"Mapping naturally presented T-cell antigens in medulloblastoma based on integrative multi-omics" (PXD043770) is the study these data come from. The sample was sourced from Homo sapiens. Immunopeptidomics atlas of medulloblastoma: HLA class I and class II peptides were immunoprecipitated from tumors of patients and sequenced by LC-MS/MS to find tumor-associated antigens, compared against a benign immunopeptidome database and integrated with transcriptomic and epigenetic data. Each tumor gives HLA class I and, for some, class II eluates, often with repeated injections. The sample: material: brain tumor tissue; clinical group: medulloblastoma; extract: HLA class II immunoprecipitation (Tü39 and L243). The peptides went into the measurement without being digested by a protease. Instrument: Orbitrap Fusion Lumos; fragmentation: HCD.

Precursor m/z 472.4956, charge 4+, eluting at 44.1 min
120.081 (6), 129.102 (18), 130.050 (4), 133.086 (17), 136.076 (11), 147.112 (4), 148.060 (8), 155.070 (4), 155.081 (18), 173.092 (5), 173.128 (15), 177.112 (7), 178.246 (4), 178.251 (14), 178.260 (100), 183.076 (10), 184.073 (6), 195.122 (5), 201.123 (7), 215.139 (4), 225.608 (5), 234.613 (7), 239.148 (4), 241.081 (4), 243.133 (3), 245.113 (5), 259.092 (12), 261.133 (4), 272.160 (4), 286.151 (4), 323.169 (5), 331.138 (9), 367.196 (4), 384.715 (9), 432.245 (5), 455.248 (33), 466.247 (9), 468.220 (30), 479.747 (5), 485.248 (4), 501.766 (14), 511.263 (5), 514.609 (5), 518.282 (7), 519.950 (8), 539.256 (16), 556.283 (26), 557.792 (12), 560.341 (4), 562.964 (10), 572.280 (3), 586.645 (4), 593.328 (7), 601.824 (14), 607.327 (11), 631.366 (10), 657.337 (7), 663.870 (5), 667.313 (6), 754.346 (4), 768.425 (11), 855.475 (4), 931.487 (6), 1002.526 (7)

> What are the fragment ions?
148.060 -> y1 +E, 518.282 -> y4 +KIE, 631.366 -> y5 +L, 768.425 -> y6 +H, 384.715 -> y6++, 931.487 -> y7 +Y, 466.247 -> y7++, 1002.526 -> y8 +A, 501.766 -> y8++, 601.824 -> y10++ +SI, 519.950 -> y13+++ +RAQ, 562.964 -> y14+++ +E, 586.645 -> y15+++ +A, 130.050 -> y1-H2O, 259.092 -> y2-H2O, 657.337 -> y11-NH3++, 183.076 -> b2-H2O, 468.220 -> b4-H2O, 234.613 -> b4-H2O++, 539.256 -> b5-H2O, 667.313 -> b6-H2O, 754.346 -> b7-H2O, 173.092 -> a2, 272.160 -> int(SIA), 485.248 -> int(ERAQ), 136.076 -> imm. Y

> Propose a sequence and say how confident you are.
EAERAQSIAYHLKIEE, probability 99%

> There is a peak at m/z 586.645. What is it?
The peak at m/z 586.645 is the ion y15+++, which here means the last 15 residues (AERAQSIAYHLKIEE), charge 3+.

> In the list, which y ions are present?
y1, y4, y5, y6, y7, y8, y10, y13, y14 and y15.